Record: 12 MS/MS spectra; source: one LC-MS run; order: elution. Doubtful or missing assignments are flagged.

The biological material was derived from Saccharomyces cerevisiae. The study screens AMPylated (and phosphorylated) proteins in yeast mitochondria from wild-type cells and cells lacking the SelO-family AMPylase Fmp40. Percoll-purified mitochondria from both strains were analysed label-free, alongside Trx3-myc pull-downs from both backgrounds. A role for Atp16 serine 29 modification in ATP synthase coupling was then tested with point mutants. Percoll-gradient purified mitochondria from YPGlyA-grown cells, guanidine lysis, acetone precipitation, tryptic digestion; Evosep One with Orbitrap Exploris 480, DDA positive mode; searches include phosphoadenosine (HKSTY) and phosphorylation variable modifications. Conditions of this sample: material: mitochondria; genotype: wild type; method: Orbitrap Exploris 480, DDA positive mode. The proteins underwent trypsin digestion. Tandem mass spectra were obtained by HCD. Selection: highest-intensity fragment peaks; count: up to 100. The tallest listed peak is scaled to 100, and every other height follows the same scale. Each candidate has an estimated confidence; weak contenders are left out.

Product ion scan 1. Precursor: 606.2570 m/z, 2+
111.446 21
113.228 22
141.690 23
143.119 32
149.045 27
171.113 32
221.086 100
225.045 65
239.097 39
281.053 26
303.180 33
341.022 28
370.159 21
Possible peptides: {"VAM(ox)ESEMDQR": "outside chance", "VAMESEM(ox)DQR": "outside chance"}
Observed mass: 1210.499 Da
Peaks accounted for, assuming the first:
a2: 143.119
b2: 171.113
y2: 303.180

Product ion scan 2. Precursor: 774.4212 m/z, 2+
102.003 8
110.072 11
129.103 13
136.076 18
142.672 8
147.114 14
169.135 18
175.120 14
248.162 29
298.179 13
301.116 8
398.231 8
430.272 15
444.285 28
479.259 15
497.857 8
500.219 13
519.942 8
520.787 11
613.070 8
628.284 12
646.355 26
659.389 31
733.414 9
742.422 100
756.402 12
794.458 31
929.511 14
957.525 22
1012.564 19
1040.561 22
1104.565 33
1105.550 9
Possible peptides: {"RPATASPLYM(ox)PVTK": "probable"}
Molecular formula: C69H114N18O20S; Organism: Saccharomyces cerevisiae; Observed mass: 1546.828 Da
Peaks accounted for:
y1-H2O: 129.103
immonium Y: 136.076
y1: 147.114
y2: 248.162
internal-SPL: 298.179
y4: 444.285
p-CH4SO 2+: 742.422
b8: 794.458
b9: 957.525
b10-CH4SO: 1040.561
b10: 1104.565

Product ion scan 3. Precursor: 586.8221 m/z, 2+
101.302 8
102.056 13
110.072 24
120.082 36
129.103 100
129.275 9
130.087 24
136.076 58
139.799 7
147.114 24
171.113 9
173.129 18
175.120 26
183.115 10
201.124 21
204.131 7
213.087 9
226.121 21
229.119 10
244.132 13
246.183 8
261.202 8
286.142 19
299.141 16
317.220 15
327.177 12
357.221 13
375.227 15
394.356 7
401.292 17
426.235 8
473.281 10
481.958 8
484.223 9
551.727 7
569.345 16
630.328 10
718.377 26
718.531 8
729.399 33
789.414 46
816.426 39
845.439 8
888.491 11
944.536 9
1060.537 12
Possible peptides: {"LDKSPWEAVK": "secure"}
Molecular formula: C54H85N13O16; Organism: Saccharomyces cerevisiae; Observed mass: 1171.630 Da
Peaks accounted for:
immonium E: 102.056
y1-H2O: 129.103
y1-NH3: 130.087
y1: 147.114
a2: 201.124
b2: 229.119
y2: 246.183
y3: 317.220
b3: 357.221
b4-H2O: 426.235
internal-PWEA: 484.223
y6: 729.399
y7: 816.426
y8: 944.536

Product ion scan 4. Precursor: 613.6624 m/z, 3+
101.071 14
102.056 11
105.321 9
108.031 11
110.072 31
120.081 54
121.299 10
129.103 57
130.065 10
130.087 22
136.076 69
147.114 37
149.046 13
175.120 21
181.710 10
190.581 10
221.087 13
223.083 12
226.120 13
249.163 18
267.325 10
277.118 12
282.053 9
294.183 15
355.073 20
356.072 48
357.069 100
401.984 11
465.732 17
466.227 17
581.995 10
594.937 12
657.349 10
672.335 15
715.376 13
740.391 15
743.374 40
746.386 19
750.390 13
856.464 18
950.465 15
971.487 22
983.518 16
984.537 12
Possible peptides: {"SRTPETAIDKEVFAFK": "probable"}
Molecular formula: C83H131N21O26; Organism: Saccharomyces cerevisiae; Observed mass: 1837.965 Da
Peaks accounted for:
immonium E: 102.056
immonium F: 120.081
y1-H2O: 129.103
y1-NH3: 130.087
y1: 147.114
y2: 294.183
b6: 672.335
a7: 715.376
b7: 743.374
b8: 856.464
b9: 971.487
y8: 983.518

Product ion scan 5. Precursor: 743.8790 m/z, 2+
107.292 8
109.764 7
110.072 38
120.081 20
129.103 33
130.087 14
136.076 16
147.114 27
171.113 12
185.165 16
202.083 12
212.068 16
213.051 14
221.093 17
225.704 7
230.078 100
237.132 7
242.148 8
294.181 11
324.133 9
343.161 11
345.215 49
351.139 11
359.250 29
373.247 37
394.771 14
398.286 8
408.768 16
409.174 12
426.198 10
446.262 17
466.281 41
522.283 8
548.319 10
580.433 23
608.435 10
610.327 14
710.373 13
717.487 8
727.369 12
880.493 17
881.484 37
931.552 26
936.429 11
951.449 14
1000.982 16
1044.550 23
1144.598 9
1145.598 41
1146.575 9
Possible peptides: {"DNITYGLTYTPTK": "secure"}
Molecular formula: C67H103N15O23; Organism: Saccharomyces cerevisiae; Observed mass: 1485.743 Da
Peaks accounted for:
y1-H2O: 129.103
y1-NH3: 130.087
immonium Y: 136.076
y1: 147.114
a2: 202.083
b2-H2O: 212.068
b2-NH3: 213.051
b2: 230.078
b3: 343.161
y3: 345.215
b4-H2O: 426.198
y4: 446.262
y9 2+: 522.283
y6: 710.373
y8: 880.493
y10: 1144.598

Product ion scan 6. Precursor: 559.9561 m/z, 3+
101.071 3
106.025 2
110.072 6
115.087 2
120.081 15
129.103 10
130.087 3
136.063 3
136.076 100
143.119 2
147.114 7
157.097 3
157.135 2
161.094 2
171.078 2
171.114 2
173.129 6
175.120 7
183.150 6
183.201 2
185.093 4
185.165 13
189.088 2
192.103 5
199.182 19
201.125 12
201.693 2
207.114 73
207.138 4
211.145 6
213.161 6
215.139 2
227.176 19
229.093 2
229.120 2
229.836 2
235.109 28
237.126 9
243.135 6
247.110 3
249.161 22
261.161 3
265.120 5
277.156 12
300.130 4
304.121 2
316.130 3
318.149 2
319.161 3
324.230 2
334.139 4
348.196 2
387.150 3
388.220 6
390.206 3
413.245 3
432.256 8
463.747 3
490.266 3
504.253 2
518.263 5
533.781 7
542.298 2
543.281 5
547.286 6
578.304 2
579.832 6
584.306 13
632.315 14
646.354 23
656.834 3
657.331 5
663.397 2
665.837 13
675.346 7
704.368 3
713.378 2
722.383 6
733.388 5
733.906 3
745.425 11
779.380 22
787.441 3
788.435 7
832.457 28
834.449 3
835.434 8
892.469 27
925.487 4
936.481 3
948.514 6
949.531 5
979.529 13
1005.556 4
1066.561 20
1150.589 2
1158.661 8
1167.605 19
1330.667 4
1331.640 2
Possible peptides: {"AYIYTSFSVVDREK": "secure"}
Molecular formula: C77H116N18O24; Organism: Saccharomyces cerevisiae; Observed mass: 1676.846 Da
Peaks accounted for:
immonium F: 120.081
y1-H2O: 129.103
y1-NH3: 130.087
immonium Y: 136.076
y1: 147.114
internal-TS-CO: 161.094
internal-TS-H2O: 171.078
internal-TS: 189.088
a2: 207.114
b2: 235.109
internal-YT-CO: 237.126
internal-YT-H2O: 247.110
internal-YI-CO: 249.161
internal-YT: 265.120
internal-YI: 277.156
b3: 348.196
y3: 432.256
y8 2+: 490.266
y9 2+: 533.781
y4: 547.286
y10 2+: 584.306
y5: 646.354
y11-H2O 2+: 656.834
y11-NH3 2+: 657.331
y11 2+: 665.837
y12-H2O 2+: 713.378
y12 2+: 722.383
y6: 745.425
y7: 832.457
y8: 979.529
y9: 1066.561
y10-NH3: 1150.589
y10: 1167.605
y11: 1330.667

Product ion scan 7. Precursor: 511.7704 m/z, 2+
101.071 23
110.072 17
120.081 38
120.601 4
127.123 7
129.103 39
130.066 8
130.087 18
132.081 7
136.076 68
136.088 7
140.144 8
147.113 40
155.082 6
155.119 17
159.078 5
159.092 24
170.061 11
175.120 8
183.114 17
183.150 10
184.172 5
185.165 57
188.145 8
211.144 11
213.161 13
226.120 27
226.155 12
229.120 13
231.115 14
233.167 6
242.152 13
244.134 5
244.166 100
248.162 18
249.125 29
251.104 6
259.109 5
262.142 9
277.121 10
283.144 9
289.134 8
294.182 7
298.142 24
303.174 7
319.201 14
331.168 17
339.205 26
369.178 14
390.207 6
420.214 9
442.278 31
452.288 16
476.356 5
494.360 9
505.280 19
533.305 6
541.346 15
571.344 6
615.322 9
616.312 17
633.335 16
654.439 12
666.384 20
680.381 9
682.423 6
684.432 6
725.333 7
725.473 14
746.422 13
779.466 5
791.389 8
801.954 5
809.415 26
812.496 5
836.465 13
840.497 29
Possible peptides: {"EFIQWATK": "secure"}
Molecular formula: C49H71N11O13; Organism: Saccharomyces cerevisiae; Observed mass: 1021.526 Da
Peaks accounted for:
immonium Q: 101.071
immonium F: 120.081
y1-H2O: 129.103
y1-NH3: 130.087
y1: 147.113
immonium W: 159.092
y4-H2O 2+: 244.134
y2: 248.162
a2: 249.125
b2-H2O: 259.109
b2: 277.121
y3: 319.201
b3: 390.207
y4: 505.280
y5-H2O: 615.322
y5-NH3: 616.312
y5: 633.335
y6: 746.422
Likely also present: LPQILVDPK, charge 2, m/z 511.82; its peaks: b2 211.144, y2 244.166, b3 339.205, b4 452.288, y5 571.344, y6 684.432, b7 779.466, y7 812.496

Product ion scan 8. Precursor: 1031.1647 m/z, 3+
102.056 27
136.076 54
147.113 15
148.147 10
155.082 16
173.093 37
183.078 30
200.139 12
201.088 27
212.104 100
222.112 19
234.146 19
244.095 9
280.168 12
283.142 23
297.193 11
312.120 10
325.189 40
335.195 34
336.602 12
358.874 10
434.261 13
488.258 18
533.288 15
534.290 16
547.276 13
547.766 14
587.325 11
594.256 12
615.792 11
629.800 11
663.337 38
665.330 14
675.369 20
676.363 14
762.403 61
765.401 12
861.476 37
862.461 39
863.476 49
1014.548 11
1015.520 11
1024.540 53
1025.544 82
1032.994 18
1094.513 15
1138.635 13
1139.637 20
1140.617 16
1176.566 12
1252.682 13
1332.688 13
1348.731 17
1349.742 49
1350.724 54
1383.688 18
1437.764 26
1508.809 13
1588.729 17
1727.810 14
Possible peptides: {"EAEPNAIHPFSDNYASPNIYVVNDVTSK": "probable"}
Molecular formula: C137H203N35O47; Organism: Saccharomyces cerevisiae; Observed mass: 3090.472 Da
Peaks accounted for:
a1: 102.056
immonium Y: 136.076
y1: 147.113
a2: 173.093
b2-H2O: 183.078
b2: 201.088
y2: 234.146
internal-PNA: 283.142
b3-H2O: 312.120
internal-PNI: 325.189
y3: 335.195
y4: 434.261
internal-PNAIH: 533.288
internal-PNIYV: 587.325
b6-H2O: 594.256
y6: 663.337
y7: 762.403
y8: 861.476
y9: 1024.540
y12: 1348.731

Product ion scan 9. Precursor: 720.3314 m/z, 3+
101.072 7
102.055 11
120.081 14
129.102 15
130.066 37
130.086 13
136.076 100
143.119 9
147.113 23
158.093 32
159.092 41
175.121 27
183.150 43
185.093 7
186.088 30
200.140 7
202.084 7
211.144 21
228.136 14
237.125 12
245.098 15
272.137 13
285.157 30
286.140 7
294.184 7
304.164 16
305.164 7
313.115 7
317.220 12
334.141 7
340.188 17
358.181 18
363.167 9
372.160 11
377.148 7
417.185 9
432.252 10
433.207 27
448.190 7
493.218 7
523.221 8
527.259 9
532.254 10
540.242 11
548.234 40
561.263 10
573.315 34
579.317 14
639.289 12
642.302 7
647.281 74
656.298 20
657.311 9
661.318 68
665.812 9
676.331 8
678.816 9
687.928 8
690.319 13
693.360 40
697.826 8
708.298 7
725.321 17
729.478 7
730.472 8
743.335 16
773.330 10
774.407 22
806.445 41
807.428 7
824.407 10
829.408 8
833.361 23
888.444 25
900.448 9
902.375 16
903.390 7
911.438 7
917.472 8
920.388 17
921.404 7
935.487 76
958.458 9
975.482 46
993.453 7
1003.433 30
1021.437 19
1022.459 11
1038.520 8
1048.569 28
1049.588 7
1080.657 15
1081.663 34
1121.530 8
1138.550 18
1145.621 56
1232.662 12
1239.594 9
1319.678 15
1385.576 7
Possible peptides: {"RDPYDWSTYSNLIDEER": "secure"}
Molecular formula: C94H135N25O34; Organism: Saccharomyces cerevisiae; Observed mass: 2157.972 Da
Peaks accounted for:
immonium E: 102.055
immonium Y: 136.076
y1-NH3: 158.093
immonium W: 159.092
y1: 175.121
b2: 272.137
y2: 304.164
b6 2+: 417.185
y3: 433.207
b4: 532.254
y4: 548.234
y9-NH3 2+: 561.263
b5: 647.281
y5: 661.318
y6: 774.407
b6: 833.361
y7: 888.444
b7-H2O: 902.375
b7: 920.388
y8-NH3: 958.458
y8: 975.482
a8: 993.453
b8-H2O: 1003.433
b8: 1021.437
y9-NH3: 1121.530
y9: 1138.550
y10: 1239.594
b11: 1385.576

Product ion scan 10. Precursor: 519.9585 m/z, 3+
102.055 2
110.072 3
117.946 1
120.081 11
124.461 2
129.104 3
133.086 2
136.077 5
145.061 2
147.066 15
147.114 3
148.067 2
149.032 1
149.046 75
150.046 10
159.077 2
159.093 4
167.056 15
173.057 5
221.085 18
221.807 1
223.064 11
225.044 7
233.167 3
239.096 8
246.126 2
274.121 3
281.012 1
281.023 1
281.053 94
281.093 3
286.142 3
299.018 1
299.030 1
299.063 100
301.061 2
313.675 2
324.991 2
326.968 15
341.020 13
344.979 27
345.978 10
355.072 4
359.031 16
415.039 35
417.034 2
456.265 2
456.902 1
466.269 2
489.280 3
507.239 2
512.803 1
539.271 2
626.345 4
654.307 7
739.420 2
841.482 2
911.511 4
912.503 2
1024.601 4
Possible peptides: {"IFSWLATIHGGSIR": "probable"}
Molecular formula: C73H112N20O18; Organism: Saccharomyces cerevisiae; Observed mass: 1556.854 Da
Peaks accounted for:
immonium H: 110.072
immonium F: 120.081
immonium W: 159.093
a2: 233.167
y6 2+: 313.675
y9 2+: 456.265
y5: 489.280
y10 2+: 512.803
y6: 626.345
y7: 739.420
y9: 911.511
y10: 1024.601

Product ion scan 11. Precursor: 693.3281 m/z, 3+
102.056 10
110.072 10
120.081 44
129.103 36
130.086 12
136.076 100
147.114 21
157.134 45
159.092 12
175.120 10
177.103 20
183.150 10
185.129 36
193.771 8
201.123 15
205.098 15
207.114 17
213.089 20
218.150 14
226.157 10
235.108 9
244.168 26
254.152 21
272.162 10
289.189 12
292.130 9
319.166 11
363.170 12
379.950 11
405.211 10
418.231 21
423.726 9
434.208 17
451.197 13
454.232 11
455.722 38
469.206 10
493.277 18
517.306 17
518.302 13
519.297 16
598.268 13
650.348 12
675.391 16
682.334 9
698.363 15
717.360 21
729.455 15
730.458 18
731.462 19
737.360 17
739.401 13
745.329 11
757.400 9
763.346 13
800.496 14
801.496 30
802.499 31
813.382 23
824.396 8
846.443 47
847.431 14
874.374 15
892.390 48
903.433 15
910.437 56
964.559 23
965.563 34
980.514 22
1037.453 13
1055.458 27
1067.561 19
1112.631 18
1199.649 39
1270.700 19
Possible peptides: {"ETHTFFEYLPDLQM(ox)YK": "secure"}
Molecular formula: C97H136N20O29S; Organism: Saccharomyces cerevisiae; Observed mass: 2076.962 Da
Peaks accounted for:
a1: 102.056
immonium H: 110.072
immonium F: 120.081
y1-H2O: 129.103
y1-NH3: 130.086
immonium Y: 136.076
y1: 147.114
b2-H2O: 213.089
b4 2+: 235.108
y7-CH4SO 2+: 423.726
b4-H2O: 451.197
internal-PDLQ: 454.232
y7 2+: 455.722
b4: 469.206
b5-H2O: 598.268
y5: 698.363
b6-H2O: 745.329
b6: 763.346
y6: 813.382
y7-CH4SO: 846.443
b7-H2O: 874.374
b7: 892.390
y7: 910.437
b8-H2O: 1037.453
b8: 1055.458

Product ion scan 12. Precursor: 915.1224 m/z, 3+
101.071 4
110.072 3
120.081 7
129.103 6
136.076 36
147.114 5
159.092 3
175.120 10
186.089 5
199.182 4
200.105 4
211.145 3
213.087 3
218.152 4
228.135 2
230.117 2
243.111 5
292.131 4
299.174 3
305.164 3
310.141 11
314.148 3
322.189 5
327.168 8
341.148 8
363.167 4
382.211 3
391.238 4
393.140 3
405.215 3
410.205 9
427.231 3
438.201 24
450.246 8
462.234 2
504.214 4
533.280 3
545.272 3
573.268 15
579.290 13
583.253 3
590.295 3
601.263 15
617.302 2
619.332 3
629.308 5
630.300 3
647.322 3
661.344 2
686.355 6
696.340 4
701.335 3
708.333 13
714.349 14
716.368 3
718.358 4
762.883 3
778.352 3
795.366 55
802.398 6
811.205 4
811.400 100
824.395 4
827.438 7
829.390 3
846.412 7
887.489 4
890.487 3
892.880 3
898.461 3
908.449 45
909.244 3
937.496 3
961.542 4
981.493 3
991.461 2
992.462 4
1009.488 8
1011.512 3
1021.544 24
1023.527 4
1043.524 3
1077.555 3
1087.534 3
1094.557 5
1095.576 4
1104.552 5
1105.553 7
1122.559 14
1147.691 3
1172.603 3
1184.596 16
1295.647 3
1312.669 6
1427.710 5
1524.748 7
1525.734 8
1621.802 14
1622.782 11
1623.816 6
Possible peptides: {"GQGALGYAQYLPPDQYLISEEQFR": "secure"}
Molecular formula: C125H183N31O39; Organism: Saccharomyces cerevisiae; Observed mass: 2742.345 Da
Peaks accounted for:
immonium Q: 101.071
immonium F: 120.081
immonium Y: 136.076
y1: 175.120
b2: 186.089
internal-AQ: 200.105
internal-LP: 211.145
internal-PD: 213.087
b3: 243.111
internal-QY: 292.131
internal-GALG: 299.174
y2-NH3: 305.164
internal-PPD: 310.141
b4: 314.148
y2: 322.189
internal-PDQ: 341.148
internal-YAQ: 363.167
internal-QYL: 405.215
b5-NH3: 410.205
b5: 427.231
internal-PPDQ: 438.201
y3: 450.246
internal-PDQY: 504.214
y4: 579.290
internal-PPDQY: 601.263
internal-PDQYL: 617.302
b7-H2O: 629.308
b7-NH3: 630.300
b7: 647.322
b8-NH3: 701.335
y5: 708.333
y11 2+: 714.349
b8: 718.358
y12 2+: 762.883
y6-NH3: 778.352
y6: 795.366
y13-H2O 2+: 802.398
y13 2+: 811.400
b9-NH3: 829.390
b9: 846.412
y7: 908.449
b10-H2O: 991.461
b10-NH3: 992.462
b10: 1009.488
y8: 1021.544
b11-H2O: 1104.552
b11-NH3: 1105.553
b11: 1122.559
y9: 1184.596
y10-NH3: 1295.647
y10: 1312.669
y11: 1427.710
y12: 1524.748
y13: 1621.802